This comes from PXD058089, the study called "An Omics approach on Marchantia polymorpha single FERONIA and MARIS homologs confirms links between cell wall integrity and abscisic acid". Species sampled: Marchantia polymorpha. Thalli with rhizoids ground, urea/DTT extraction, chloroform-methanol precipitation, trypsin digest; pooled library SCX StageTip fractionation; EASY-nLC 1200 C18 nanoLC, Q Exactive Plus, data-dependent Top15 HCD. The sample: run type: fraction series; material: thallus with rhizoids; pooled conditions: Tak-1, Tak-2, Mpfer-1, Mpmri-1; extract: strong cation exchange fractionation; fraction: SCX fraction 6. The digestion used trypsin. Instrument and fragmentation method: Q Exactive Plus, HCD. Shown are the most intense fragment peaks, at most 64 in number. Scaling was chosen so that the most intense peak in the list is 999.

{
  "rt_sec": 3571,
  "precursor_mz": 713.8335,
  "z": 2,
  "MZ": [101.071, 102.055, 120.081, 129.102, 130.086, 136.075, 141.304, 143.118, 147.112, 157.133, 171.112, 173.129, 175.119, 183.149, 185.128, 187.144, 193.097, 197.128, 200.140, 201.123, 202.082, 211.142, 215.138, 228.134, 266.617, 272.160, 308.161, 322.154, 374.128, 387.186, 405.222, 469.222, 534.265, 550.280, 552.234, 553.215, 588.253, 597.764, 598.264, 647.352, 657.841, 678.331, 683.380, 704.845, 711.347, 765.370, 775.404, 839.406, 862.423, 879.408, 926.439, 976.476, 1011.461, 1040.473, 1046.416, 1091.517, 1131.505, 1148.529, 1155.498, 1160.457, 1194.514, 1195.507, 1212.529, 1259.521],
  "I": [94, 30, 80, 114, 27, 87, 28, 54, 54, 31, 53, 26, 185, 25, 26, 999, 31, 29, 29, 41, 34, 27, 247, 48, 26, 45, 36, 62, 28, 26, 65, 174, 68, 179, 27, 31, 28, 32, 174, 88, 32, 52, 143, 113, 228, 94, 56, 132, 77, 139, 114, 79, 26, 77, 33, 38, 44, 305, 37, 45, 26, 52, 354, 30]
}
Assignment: TLGDNSQLEFM[Oxidation]R
Match confidence: firm
Mods: oxidation on M11; Theoretical neutral mass: 1425.6558 Da; Error: -2.4 ppm; Matched intensity: 69%; Bond coverage: 10 of 11; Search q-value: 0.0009; Cleavage: one end was not made by the enzyme; Residues the ladder does not order: T1-L2
Peak assignments:
187.144	a2
1212.529	y10
1148.529	y10-CH4SO
215.138	b2
711.347	y5
175.119	y1
598.264	y4
469.222	y3
839.406	y6
926.439	y7
101.071	Q immonium
647.352	y5-CH4SO
120.081	F immonium
976.476	y8-CH4SO
1040.473	y8
534.265	y4-CH4SO
405.222	y3-CH4SO
322.154	y2
775.404	y6-CH4SO
143.118	int. LG-CO
171.112	int. LG
1195.507	y10-NH3
272.160	b3
1155.498	y9
202.082	int. NS
597.764	y10-H2O++
102.055	E immonium
197.128	b2-H2O
374.128	int. GDNS
1194.514	y10-H2O
387.186	b4